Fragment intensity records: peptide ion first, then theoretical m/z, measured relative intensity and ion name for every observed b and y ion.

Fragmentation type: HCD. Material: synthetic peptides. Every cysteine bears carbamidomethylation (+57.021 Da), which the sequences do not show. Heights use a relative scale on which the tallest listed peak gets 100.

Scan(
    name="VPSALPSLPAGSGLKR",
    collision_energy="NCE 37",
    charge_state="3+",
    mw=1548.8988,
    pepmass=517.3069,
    productMz=[152.111,175.119,197.128,237.163,280.679,284.160,303.214,309.190,344.709,355.198,393.235,449.777,468.282,473.319,493.293,541.819,560.352,598.362,617.373,652.366,688.401,688.410,765.451,785.463,898.547,985.579,1082.632],
    ab=[1,17,11,2,2,3,2,6,4,10,68,5,20,7,2,20,9,3,50,12,53,53,5,100,4,6,12],
    label=["y2^2","y1","b2","y4^2","y5^2","b3","y2","y6^2","y7^2","b4","y8^2","y9^2","b5","y4","y10^2","y11^2","y5","y12^2","y6","b7","b15^2","y7","b8","y8","y9","y10","y11"]
)

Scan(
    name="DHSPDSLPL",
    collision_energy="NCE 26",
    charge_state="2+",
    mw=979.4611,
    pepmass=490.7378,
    productMz=[132.102,229.155,253.093,320.122,340.125,342.239,376.664,425.190,437.178,552.205,639.237,752.321],
    ab=[1,100,3,1,9,1,1,1,1,2,7,38],
    label=["y1","y2","b2","b6^2","b3","y3","b7^2","b8^2","b4","b5","b6","b7"]
)

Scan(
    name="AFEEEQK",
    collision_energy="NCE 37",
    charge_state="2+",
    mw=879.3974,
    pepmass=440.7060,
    productMz=[147.113,219.113,275.171,348.155,404.214,533.257,662.299,809.368],
    ab=[51,53,65,2,31,54,100,22],
    label=["y1","b2","y2","b3","y3","y4","y5","y6"]
)

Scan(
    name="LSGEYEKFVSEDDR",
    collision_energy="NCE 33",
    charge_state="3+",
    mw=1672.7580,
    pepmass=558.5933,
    productMz=[175.119,201.123,258.145,290.146,311.127,387.187,405.173,498.243,534.215,562.765,621.247,644.296,679.293,708.818,720.316,737.328,780.844,807.388,867.384,954.457,995.479,1124.522,1287.585],
    ab=[28,26,7,67,1,3,12,16,12,6,80,21,2,6,56,55,100,3,80,7,35,15,5],
    label=["y1","b2","b3","y2","y5^2","b4","y3","y8^2","y4","y9^2","y5","y10^2","b6","y11^2","y6","y12^2","y13^2","b7","y7","b8","y8","y9","y10"]
)

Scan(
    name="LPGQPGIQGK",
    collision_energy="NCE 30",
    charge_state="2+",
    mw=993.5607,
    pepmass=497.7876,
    productMz=[147.113,204.134,211.144,268.166,300.179,332.193,364.208,396.224,441.246,502.298,550.298,599.351,663.382,727.410,784.431,791.441,881.484],
    ab=[7,5,6,3,1,3,1,15,100,1,2,41,2,2,17,1,7],
    label=["y1","y2","b2","b3","y6^2","y3","y7^2","b4","y9^2","y5","b6","y6","b7","y7","y8","b8","y9"]
)

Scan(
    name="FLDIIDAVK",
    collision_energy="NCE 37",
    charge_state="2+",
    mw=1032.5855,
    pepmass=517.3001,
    productMz=[147.113,246.181,261.160,317.218,329.710,376.187,432.245,489.271,545.329,658.413,773.440,886.524],
    ab=[38,33,38,56,1,38,62,1,47,28,100,20],
    label=["y1","y2","b2","y3","y6^2","b3","y4","b4","y5","y6","y7","y8"]
)

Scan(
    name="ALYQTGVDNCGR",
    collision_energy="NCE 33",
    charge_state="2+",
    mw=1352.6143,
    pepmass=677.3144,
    productMz=[175.119,185.128,232.140,348.192,360.658,389.169,392.171,439.693,476.250,503.722,506.214,577.298,585.254,621.241,634.320,720.309,777.331,878.378,1006.437,1169.500],
    ab=[4,23,5,9,1,1,6,1,3,2,43,3,2,54,1,14,73,100,24,19],
    label=["y1","b2","y2","b3","y6^2","y7^2","y3","y8^2","b4","y9^2","y4","b5","y10^2","y5","b6","y6","y7","y8","y9","y10"]
)